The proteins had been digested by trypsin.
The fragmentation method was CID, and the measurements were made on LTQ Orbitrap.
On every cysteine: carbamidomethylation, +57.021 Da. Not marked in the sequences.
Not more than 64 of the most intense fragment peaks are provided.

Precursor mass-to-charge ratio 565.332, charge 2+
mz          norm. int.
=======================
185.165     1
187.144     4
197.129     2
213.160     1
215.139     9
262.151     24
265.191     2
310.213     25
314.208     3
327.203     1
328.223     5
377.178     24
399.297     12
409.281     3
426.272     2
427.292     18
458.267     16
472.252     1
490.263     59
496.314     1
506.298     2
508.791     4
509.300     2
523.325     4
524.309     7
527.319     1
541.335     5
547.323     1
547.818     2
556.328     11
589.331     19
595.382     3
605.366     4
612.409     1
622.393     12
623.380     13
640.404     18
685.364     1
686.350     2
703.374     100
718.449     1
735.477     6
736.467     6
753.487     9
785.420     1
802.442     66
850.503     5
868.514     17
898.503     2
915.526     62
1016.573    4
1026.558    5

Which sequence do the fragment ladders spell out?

A precursor at m/z 565.332 with charge 2+ means a neutral mass of 1128.649 Da.

Series: y; read from: C-terminus; start: water plus a proton (19.018):
y2 262.151: +243.133 = possibly D + K, or R + S
y3 377.178: +115.027 = D
y4 490.263: +113.085 = L/I
y5 589.331: +99.068 = V
y6 703.374: +114.043 = N
y7 802.442: +99.068 = V
y8 915.526: +113.084 = L/I
y9 1016.573: +101.047 = T
Beyond the last y ion, up to the whole peptide (MH+): 113.08 = L/I

b-ion ladder, read starting at the N-terminus, from a single proton (1.007):
b2 215.139: +214.132 = possibly L/I + T
b3 328.223: +113.084 = L/I
b4 427.292: +99.069 = V
b5 541.335: +114.043 = N
b6 640.404: +99.069 = V
b7 753.487: +113.083 = L/I
b8 868.514: +115.027 = D
Difference between MH+ less water and the last b ion: 243.13 = possibly D + K, or R + S

Sequence with mass gaps: LTLVNVLD(243.133 Da). L = Leu or Ile.

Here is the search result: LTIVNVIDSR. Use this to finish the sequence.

The gap of 243.133 is SR, calculated 243.133.
Total: 1128.650 Da calculated, 1128.649 Da from the precursor.

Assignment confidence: 0.99
Peak assignments: 185.165 is int IV-CO | 187.144 is a2 | 197.129 is b2-H2O | 213.160 is int IV | 215.139 is b2 | 262.151 is y2 | 310.213 is b3-H2O | 314.208 is int TIV | 327.203 is int IVN | 328.223 is b3 | 377.178 is y3 | 399.297 is a4 | 409.281 is b4-H2O | 426.272 is int IVNV | 427.292 is b4 | 458.267 is y8++ | 472.252 is y4-H2O | 490.263 is y4 | 508.791 is y9++ | 523.325 is b5-H2O | 524.309 is b5-NH3 | 541.335 is b5 | 556.328 is precursor-H2O++ | 589.331 is y5 | 612.409 is a6 | 622.393 is b6-H2O | 623.380 is b6-NH3 | 640.404 is b6 | 685.364 is y6-H2O | 686.350 is y6-NH3 | 703.374 is y6 | 735.477 is b7-H2O | 736.467 is b7-NH3 | 753.487 is b7 | 785.420 is y7-NH3 | 802.442 is y7 | 850.503 is b8-H2O | 868.514 is b8 | 898.503 is y8-NH3 | 915.526 is y8 | 1016.573 is y9